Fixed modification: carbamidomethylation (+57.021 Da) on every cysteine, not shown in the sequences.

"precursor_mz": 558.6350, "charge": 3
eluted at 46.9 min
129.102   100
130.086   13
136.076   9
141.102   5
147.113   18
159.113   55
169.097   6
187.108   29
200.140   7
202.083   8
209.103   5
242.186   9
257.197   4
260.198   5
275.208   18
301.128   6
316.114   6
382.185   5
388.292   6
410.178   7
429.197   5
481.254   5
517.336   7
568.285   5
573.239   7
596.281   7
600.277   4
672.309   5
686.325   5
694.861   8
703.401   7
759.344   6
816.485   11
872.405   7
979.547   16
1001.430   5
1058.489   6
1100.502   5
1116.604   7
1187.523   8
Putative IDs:
* VSVSNAHYLADELKK (prob. 99%)
Mods: none | Molecular formula: C74H120N20O24 | Calculated monoisotopic mass: 1672.8784 Da | Precursor error: +2.8 ppm | Intensity explained: 79% | Backbone bonds with an ion: 10 of 14 | Taxon: Treponema denticola | Measured neutral mass: 1672.883 Da | Residues whose order the peaks leave open: V1-S2, S4-A6, A10-D11
Labelled peaks:
- 129.102: y1-H2O
- 130.086: y1-NH3
- 136.076: Y immonium
- 147.113: y1
- 159.113: a2
- 169.097: b2-H2O
- 187.108: b2
- 202.083: internal SN
- 209.103: internal AH
- 242.186: internal LK
- 257.197: y2-H2O
- 275.208: y2
- 301.128: internal HY
- 316.114: internal ADE
- 388.292: y3
- 410.178: internal SNAH
- 429.197: internal LADE
- 517.336: y4
- 694.861: y12++
- 703.401: y6
- 816.485: y7
- 979.547: y8
- 1116.604: y9

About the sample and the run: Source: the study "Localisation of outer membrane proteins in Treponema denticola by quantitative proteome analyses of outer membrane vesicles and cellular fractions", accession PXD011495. The sample was taken from Treponema denticola ATCC 35405. Conditions of this sample: strain: ATCC 35405. Enzymatic digestion was performed using trypsin. Acquired on Q Exactive with HCD.